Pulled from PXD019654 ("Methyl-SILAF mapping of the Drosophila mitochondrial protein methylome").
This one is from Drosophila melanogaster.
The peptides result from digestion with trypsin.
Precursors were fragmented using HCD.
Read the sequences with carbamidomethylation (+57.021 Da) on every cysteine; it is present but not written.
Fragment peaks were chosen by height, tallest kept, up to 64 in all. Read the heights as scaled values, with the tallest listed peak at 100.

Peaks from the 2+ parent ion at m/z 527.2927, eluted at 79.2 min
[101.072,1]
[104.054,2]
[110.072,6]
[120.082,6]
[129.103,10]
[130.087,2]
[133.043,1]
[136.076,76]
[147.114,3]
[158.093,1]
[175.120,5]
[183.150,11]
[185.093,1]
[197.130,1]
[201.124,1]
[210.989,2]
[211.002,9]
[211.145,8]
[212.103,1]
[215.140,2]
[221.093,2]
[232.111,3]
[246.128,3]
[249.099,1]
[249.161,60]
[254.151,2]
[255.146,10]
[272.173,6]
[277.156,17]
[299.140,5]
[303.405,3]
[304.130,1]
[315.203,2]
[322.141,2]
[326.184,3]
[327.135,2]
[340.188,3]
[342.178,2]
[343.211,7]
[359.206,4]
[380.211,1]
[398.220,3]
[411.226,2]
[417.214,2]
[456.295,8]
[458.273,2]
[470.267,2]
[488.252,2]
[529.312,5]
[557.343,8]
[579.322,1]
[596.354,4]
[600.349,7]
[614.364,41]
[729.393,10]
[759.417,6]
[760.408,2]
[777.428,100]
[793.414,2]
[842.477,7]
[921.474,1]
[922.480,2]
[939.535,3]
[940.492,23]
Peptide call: IYYGTLAPR - confident
Elemental formula: C50H76N12O13; Intensity explained: 74%; Cleavages seen: 8 of 8; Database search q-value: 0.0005; From protein: Transmembrane protein 70 homolog, mitochondrial (Tmem70, Q95SS8); Position in protein: 72-80; Species: Drosophila melanogaster; Stretches of unproven order: none
Interpreted peaks:
mz,ion
175.120,y1 +R
272.173,y2 +P
343.211,y3 +A
456.295,y4 +L
557.343,y5 +T
614.364,y6 +G
777.428,y7 +Y
940.492,y8 +Y
277.156,b2 +IY
158.093,y1-NH3
255.146,y2-NH3
326.184,y3-NH3
596.354,y6-H2O
759.417,y7-H2O
760.408,y7-NH3
380.211,y7-H2O 2+
922.480,y8-H2O
249.161,a2
197.130,TL-H2O internal
215.140,TL internal
221.093,YG internal
299.140,YY-CO internal
304.130,YGT-H2O internal
322.141,YGT internal
327.135,YY internal
136.076,immonium Y